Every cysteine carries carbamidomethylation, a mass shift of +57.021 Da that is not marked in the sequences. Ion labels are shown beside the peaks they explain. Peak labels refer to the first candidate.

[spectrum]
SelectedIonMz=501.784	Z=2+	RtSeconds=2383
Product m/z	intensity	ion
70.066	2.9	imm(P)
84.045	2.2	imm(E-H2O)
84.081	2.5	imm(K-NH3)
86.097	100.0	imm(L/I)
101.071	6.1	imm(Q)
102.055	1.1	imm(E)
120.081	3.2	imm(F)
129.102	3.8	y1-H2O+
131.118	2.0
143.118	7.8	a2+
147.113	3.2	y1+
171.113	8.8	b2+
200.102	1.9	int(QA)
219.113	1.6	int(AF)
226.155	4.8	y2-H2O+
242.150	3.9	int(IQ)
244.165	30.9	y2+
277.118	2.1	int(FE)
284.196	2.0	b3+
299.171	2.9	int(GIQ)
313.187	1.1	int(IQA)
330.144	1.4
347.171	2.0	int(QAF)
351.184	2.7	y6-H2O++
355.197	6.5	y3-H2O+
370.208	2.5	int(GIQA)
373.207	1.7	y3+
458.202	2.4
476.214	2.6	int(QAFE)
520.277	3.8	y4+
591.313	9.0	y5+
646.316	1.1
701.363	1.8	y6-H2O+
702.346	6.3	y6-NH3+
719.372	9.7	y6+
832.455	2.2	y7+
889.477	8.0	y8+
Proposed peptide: LGIQAFEPK
Estimated confidence: 0.99
Cleavages seen: 8 of 8
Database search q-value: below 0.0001
Protein match: DNA-directed RNA polymerase subunit beta' (rpoC, Q9AAU1)
Taxon: Caulobacter vibrioides
Order taken from the database: none

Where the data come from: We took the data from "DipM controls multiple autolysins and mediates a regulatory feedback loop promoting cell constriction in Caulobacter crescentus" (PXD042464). Derived from Caulobacter vibrioides. The study maps protein interaction partners of the cell-division regulator DipM and its autolysin targets in Caulobacter crescentus by crosslinking co-immunoprecipitation and mass spectrometry. These runs belong to the SdpA-FLAG bait experiment, in which the FLAG-tagged lytic transglycosylase SdpA is compared with an untagged SdpA control strain. Proteolytic enzyme: trypsin. Precursors were fragmented using HCD; instrument: Q Exactive Plus.